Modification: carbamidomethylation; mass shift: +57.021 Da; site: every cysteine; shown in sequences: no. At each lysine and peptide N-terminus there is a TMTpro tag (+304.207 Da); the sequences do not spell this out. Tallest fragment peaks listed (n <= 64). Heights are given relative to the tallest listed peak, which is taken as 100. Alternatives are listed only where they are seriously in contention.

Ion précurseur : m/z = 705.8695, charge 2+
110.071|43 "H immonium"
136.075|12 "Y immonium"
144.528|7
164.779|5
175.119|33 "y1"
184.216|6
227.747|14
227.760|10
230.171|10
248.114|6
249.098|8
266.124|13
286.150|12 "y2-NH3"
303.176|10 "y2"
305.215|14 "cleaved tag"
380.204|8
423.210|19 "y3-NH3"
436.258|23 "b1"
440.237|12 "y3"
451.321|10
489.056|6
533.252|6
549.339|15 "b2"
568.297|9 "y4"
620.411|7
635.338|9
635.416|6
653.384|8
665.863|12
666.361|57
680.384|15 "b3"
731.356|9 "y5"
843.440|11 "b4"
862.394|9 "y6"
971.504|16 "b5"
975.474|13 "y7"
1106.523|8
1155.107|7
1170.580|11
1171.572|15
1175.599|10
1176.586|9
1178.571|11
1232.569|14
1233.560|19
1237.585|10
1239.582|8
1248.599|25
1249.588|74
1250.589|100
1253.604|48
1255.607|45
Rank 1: MLMYQHQR
How sure: firm
PTMs: only the fixed ones | Chemical formula: C55[13C]7H100N16[15N]2O15S2 | Mass error: +0.8 ppm | Cleavages seen: 7 of 7 | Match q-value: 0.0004 | Protein match: tRNA (guanine(26)-N(2))-dimethyltransferase (TRMT1, Q9NXH9) | Position in protein: 215-222

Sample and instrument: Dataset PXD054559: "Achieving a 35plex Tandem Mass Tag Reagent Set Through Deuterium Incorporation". The sample analysed here came from Homo sapiens. Experimental condition: material: cells. enzyme=trypsin. Fragmentation mode: HCD.